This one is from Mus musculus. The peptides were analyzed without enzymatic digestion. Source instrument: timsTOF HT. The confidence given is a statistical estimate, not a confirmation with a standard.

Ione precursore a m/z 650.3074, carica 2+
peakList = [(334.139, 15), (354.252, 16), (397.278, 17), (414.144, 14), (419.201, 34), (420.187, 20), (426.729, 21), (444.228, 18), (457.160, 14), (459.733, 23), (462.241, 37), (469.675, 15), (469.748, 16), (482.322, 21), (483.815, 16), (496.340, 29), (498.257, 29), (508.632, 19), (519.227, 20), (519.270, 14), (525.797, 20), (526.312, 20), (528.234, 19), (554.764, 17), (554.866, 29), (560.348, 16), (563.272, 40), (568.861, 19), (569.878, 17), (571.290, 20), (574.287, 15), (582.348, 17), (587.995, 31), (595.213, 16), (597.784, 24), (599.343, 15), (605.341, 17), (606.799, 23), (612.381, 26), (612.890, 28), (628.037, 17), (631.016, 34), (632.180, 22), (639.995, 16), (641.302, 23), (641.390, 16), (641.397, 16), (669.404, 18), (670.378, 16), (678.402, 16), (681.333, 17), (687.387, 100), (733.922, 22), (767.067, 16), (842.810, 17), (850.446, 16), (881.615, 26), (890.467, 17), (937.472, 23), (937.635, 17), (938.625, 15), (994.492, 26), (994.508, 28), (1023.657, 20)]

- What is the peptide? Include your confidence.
  SSMGSYPKKPMS
Conf.: 99%

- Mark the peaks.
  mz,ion
687.387,y_6+
563.272,y_10++
462.241,y_4+
994.508,y_9+
597.784,b_11++
641.302,precursor-H2O++
606.799,y_11++
937.472,y_8+
444.228,y_4-H2O+
554.764,y_10-NH3++
850.446,y_7+
595.213,b_6-H2O+
334.139,y_3+

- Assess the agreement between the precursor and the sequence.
  Taking 650.3072 as the calculated m/z, the error equals +0.3 ppm.

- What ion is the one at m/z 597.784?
  At m/z 597.784 the ion is b_11++, which denotes the first 11 residues (SSMGSYPKKPM), charge 2+.